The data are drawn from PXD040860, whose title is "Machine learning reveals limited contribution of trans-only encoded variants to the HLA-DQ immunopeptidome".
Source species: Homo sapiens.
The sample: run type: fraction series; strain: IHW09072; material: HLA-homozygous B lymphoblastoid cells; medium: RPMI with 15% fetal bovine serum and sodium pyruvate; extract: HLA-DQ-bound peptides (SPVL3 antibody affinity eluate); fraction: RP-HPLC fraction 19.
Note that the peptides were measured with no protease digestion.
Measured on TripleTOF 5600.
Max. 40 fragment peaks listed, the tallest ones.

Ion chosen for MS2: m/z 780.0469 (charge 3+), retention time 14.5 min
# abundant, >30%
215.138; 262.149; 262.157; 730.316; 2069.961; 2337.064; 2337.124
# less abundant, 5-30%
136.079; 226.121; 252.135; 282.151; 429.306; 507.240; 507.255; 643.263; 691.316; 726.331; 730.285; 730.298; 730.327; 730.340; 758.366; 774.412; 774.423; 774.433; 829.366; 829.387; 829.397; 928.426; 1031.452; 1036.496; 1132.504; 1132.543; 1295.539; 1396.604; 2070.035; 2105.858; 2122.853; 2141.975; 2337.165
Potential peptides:
- VPAPPSPQPATYTCVVSHEDSR (0.99)
PTMs: none
Precursor error: +5.5 ppm
Bond coverage: 11 of 21
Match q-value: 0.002
Identified fragments: 262.149 [y(2)], 643.263 [y(5)], 730.316 [y(6)], 829.387 [y(7)], 928.426 [y(8)], 1031.452 [y(9)], 1132.504 [y(10)], 1295.539 [y(11)], 1396.604 [y(12)], 2141.975 [y(20)], 774.412 [b(8)], 507.240 [y(9)-H2O^2], 507.255 [int PPSPQ]